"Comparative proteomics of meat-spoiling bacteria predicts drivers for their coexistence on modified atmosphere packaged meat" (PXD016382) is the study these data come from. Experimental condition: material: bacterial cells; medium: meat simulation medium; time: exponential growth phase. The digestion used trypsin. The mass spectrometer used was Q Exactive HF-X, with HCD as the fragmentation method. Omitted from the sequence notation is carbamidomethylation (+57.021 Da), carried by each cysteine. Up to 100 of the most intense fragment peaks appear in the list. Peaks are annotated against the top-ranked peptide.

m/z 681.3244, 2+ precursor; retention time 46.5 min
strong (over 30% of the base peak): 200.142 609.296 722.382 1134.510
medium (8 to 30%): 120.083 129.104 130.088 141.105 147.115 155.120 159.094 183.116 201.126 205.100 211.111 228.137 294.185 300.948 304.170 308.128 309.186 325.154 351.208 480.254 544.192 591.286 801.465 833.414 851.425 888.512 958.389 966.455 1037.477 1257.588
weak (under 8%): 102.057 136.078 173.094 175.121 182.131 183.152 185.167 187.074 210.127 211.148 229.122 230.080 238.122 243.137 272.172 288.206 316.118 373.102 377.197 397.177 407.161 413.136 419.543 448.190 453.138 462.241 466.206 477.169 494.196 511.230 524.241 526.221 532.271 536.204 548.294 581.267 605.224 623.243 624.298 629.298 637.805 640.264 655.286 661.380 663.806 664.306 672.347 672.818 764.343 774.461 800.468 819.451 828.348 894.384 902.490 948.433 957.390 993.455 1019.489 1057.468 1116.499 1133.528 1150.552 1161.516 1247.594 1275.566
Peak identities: 147.115 y1 | 294.185 y2 | 351.208 y3 | 480.254 y4 | 609.296 y5 | 722.382 y6 | 851.425 y7 | 966.455 y8 | 1134.510 y10 | 1247.594 y11 | 624.298 y11^2 | 228.137 b2 | 325.154 b3 | 640.264 b6 | 129.104 y1-18 | 130.088 y1-17 | 462.241 y4-18 | 591.286 y5-18 | 833.414 y7-18 | 1019.489 y9-18 | 1116.499 y10-18 | 210.127 b2-18 | 211.111 b2-17 | 308.128 b3-17 | 494.196 b5-17 | 623.243 b6-17 | 200.142 a2 | 187.074 AD internal | 205.100 GF internal | 243.137 EI internal | 316.118 ADE internal | 397.177 LN(-nh3)AD internal | 413.136 N(-nh3)ADE internal | 102.057 imm E | 120.083 imm F
Interpretation: NLN(-nh3)ADEIEEGFK 0.75; alternatively none of these 0.25